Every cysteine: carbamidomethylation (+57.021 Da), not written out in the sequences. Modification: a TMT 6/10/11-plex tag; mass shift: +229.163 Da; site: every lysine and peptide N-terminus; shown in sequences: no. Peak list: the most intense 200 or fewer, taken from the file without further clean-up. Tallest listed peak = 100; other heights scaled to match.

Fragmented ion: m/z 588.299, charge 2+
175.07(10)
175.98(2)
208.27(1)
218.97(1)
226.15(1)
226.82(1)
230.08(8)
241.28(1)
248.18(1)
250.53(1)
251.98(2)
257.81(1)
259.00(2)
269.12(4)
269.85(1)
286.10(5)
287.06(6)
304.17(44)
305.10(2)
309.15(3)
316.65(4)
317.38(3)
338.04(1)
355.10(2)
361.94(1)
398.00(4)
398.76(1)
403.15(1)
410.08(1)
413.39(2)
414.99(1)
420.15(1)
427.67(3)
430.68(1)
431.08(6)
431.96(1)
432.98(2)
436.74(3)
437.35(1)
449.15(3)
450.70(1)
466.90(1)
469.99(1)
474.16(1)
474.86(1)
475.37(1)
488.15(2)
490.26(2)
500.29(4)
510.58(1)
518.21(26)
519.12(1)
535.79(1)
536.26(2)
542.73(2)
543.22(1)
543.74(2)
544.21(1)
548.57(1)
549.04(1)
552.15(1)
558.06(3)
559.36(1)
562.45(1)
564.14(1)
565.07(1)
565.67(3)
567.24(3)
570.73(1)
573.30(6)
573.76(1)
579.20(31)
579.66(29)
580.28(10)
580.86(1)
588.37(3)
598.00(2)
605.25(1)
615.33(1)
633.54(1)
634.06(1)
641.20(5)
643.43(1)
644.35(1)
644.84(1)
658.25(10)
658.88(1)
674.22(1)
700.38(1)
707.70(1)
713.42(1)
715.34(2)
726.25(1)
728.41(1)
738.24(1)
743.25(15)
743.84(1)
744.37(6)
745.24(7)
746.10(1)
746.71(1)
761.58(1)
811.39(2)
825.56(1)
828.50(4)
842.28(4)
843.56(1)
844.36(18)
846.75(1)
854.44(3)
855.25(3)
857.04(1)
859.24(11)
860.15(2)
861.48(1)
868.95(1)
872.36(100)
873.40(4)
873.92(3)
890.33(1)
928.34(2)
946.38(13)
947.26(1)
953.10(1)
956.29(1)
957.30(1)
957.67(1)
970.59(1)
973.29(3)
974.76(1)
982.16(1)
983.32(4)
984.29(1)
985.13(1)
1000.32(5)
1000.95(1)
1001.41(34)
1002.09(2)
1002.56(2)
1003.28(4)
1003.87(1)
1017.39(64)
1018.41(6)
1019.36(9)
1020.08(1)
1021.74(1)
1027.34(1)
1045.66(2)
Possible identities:
#1 SNSPQEER (high)
Modified residues: only the fixed ones
Chemical formula: C44[13C]4H79N14[15N]O19
Calculated monoisotopic mass: 1174.5781 Da
Cleavages seen: 6 of 7
Residues whose order the peaks leave open: P4-Q5
Peak labels: 175.07 -> y1; 286.10 -> y2-H2O; 287.06 -> y2-NH3; 304.17 -> y2; 431.08 -> b2; 431.96 -> b2+i; 490.26 -> a3; 500.29 -> b3-H2O; 518.21 -> b3; 519.12 -> b3+i; 579.20 -> prec-H2O(2+); 641.20 -> y5-NH3; 658.25 -> y5; 743.25 -> b5; 745.24 -> y6; 746.10 -> y6+i; 842.28 -> y7-NH3; 844.36 -> a6; 854.44 -> b6-H2O; 859.24 -> y7; 860.15 -> y7+i; 872.36 -> b6; 873.40 -> b6+i; 983.32 -> b7-H2O; 984.29 -> b7-H2O+i; 1001.41 -> b7

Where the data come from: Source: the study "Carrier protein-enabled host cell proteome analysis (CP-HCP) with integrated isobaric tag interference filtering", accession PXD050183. The sample derives from Escherichia coli. The study tests how a high-abundance recombinant protein (BSA) interferes with quantification of E. coli host cell proteins in TMT-multiplexed carrier-proteome experiments. It compares MS2 and MS3 (SPS with real-time search) acquisition methods and introduces an interference detection channel to flag co-isolation and co-fragmentation. Sample details: strain: DH5-alpha; material: cell lysate digest; medium: LB broth. The protease here was trypsin. How were the spectra acquired? On Orbitrap Fusion, using CID. Expect fragment mass errors of up to 0.5 m/z.